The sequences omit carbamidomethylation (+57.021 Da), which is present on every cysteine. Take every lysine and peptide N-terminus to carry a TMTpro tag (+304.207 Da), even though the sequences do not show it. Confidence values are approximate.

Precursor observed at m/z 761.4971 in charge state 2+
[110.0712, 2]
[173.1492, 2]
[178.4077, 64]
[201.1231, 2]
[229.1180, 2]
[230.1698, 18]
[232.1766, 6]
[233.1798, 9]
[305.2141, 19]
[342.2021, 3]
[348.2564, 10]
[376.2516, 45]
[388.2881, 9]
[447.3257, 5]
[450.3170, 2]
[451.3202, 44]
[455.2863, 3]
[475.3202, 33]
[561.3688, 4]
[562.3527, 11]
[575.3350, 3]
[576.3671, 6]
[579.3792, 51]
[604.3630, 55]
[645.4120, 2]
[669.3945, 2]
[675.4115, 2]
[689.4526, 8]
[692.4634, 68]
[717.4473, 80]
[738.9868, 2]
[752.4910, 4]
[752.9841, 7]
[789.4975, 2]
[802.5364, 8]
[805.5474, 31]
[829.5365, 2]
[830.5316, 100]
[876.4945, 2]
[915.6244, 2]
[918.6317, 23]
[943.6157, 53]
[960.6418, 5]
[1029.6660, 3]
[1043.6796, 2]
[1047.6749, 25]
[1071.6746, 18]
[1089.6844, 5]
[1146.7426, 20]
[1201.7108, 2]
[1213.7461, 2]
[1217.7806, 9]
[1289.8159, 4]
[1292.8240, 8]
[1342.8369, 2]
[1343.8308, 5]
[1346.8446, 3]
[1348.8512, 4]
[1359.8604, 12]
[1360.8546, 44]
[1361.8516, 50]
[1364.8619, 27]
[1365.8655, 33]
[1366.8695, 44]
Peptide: AVELIIQK, probability 0.99
Mods: only the fixed ones
Explained intensity: 66%
Bonds covered: 7 of 7
Protein match: RNA-binding protein Nova-1 (NOVA1, P51513)
Residues: 233-240
Taxon: Homo sapiens
Neutral mass: 1520.980 Da
Marked peaks:
830.5316 → b5
717.4473 → b4
692.4634 → y3
604.3630 → b3
943.6157 → b6
579.3792 → y2
376.2516 → b1
451.3202 → y1
475.3202 → b2
805.5474 → y4
1047.6749 → y6
918.6317 → y5
1146.7426 → y7
305.2141 → intact tag
1071.6746 → b7
562.3527 → y2-NH3
348.2564 → a1
689.4526 → a4
802.5364 → a5
752.9841 → prec-NH3 2+
576.3671 → a3
447.3257 → a2
752.4910 → prec-H2O 2+
561.3688 → y2-H2O
342.2021 → internal VEL
1029.6660 → y6-H2O
455.2863 → internal VELI
1043.6796 → a7
229.1180 → internal VE
915.6244 → a6
201.1231 → internal VE-CO

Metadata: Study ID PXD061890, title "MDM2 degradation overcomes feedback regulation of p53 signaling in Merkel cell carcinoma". Organism of origin: Homo sapiens. Digest: trypsin. The peptide ions were fragmented by HCD; the mass spectrometer was Orbitrap Fusion Lumos.